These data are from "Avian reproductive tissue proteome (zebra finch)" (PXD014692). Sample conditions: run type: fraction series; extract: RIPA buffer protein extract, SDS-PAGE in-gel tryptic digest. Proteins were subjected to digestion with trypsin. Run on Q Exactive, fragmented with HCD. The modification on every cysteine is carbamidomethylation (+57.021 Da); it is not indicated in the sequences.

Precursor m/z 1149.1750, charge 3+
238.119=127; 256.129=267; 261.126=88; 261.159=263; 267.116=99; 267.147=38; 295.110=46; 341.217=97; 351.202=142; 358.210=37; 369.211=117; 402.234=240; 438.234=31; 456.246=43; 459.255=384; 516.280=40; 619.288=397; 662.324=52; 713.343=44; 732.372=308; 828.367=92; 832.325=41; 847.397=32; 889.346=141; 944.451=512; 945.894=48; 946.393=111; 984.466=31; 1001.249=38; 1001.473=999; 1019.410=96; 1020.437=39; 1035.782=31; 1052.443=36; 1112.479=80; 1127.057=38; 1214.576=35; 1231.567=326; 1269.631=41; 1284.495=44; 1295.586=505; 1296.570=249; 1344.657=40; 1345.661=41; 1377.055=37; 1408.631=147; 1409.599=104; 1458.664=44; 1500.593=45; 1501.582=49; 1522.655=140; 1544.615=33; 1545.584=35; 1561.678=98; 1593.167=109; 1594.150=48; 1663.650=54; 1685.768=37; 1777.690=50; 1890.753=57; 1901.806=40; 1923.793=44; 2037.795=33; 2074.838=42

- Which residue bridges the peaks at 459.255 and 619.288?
  The gap amounts to 160.033; the matching residue is cysteine (C) with carbamidomethylation at residue mass 160.031.

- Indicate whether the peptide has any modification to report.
  Yes, it has oxidation on M11 and oxidation on M20.

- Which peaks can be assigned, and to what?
  402.234 y4; 459.255 y5 +G; 619.288 y6 +C; 732.372 y7 +I; 847.397 y8 +D; 944.451 y9 +P; 1001.473 y10 +G; 1295.586 y12 +M(+15.99)F; 1685.768 y15 +YNI; 1593.167 y29++; 261.159 b2 +LF; 358.210 b3 +P; 516.280 b5 +AS; 1923.793 b17; 1522.655 b27++; 1344.657 y13-CH4SO; 238.119 PAS-H2O internal; 256.129 PAS internal; 261.126 IM(+15.99) internal; 267.116 M(+15.99)F-CO internal; 295.110 M(+15.99)F internal; 369.211 PASL internal; 456.246 PASLS internal; 1345.661 y13-CH4SO iso1

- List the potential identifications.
  1. LFPASLSQEDM(+15.99)HGDSEYNIM(+15.99)FGPDICGPGTK - 0.99

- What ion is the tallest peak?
  The peak at m/z 1001.473 comes from y10, that is, the last 10 residues (GPDICGPGTK), charge 1+.